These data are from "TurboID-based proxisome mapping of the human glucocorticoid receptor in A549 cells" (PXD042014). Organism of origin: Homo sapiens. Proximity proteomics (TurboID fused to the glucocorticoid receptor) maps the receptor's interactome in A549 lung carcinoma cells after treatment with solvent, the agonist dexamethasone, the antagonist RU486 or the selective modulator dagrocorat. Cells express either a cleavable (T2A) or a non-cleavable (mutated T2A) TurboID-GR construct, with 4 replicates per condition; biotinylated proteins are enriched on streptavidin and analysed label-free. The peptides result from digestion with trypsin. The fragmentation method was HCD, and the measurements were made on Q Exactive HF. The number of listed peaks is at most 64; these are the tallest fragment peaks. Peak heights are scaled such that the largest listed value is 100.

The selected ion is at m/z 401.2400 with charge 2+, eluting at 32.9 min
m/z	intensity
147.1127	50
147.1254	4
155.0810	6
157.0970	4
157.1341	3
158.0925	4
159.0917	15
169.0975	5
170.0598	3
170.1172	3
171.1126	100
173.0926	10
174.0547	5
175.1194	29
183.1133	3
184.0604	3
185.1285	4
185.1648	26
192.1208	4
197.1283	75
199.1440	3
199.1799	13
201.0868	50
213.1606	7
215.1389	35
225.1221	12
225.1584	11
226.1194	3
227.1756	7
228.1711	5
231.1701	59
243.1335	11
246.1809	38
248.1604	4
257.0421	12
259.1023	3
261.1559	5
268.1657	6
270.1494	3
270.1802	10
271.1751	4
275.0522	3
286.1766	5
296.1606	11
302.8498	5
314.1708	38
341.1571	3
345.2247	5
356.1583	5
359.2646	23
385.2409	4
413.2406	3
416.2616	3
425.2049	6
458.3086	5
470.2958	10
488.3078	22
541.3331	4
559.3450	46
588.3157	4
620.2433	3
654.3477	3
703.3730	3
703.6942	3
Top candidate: ELAELVK
Reliability: almost certain
Also possible: nothing close
Modified residues: none
Formula: C36H64N8O12
Calculated mass: 800.4644 Da
Precursor mass error: +1.3 ppm
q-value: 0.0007
Order taken from the database: E1-L2
Annotated peaks: 147.1127 y1; 215.1389 a2; 225.1221 b2-H2O; 228.1711 y2-H2O; 243.1335 b2; 246.1809 y2; 286.1766 a3; 296.1606 b3-H2O; 314.1708 b3; 359.2646 y3; 413.2406 int. AELV; 425.2049 b4-H2O; 470.2958 y4-H2O; 488.3078 y4; 541.3331 y5-H2O; 559.3450 y5